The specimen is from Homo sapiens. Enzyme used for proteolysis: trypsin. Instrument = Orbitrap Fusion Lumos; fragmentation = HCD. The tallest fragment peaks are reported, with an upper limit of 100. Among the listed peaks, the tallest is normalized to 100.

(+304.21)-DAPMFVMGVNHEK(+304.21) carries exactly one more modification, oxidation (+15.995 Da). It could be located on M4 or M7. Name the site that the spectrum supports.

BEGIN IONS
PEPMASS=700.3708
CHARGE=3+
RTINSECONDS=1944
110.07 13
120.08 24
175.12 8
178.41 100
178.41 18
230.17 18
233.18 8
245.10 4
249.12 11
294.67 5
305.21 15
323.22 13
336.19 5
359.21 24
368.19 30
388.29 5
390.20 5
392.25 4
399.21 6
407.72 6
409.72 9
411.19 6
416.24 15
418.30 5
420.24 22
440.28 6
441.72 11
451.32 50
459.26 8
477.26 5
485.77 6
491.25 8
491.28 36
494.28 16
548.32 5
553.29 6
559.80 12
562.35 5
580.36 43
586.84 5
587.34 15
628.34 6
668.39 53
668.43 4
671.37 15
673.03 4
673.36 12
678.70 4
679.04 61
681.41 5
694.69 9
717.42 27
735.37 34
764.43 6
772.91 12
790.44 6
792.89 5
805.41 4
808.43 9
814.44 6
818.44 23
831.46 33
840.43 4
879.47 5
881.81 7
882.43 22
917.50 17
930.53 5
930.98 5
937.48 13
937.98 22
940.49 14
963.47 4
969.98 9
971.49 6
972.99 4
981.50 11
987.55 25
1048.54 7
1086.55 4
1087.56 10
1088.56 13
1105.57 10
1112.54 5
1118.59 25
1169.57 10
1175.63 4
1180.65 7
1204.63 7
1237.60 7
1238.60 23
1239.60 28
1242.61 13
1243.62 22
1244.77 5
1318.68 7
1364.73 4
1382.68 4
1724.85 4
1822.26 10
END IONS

The site of modification is M4; the peptide is (+304.21)-DAPM(+15.99)FVMGVNHEK(+304.21). A fit to b4 at 735.37, b5 at 882.43 and y7 at 1118.59 is obtained with M4 and not with M7.

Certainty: almost certain, 99%
Ions assigned: 110.07 = immonium H; 120.08 = immonium F; 305.21 = tag ion; 359.21 = y3++; 392.25 = a1; 407.72 = y4-NH3++; 416.24 = y4++; 420.24 = b1; 451.32 = y1; 485.77 = y6-NH3++; 491.28 = b2; 494.28 = y6++; 559.80 = y7++; 562.35 = y2-H2O; 580.36 = y2; 671.37 = b4-CH4SO; 679.04 = p-CH4SO+++; 694.69 = p-NH3+++; 717.42 = y3; 735.37 = b4; 808.43 = y12-CH4SO++; 814.44 = y4-NH3; 818.44 = b5-CH4SO; 831.46 = y4; 840.43 = y12++; 882.43 = b5; 917.50 = b6-CH4SO; 930.53 = y5; 981.50 = b6; 987.55 = y6; 1048.54 = b7-CH4SO; 1105.57 = b8-CH4SO; 1112.54 = b7; 1118.59 = y7; 1169.57 = b8; 1204.63 = b9-CH4SO; 1318.68 = b10-CH4SO; 1364.73 = y9; 1382.68 = b10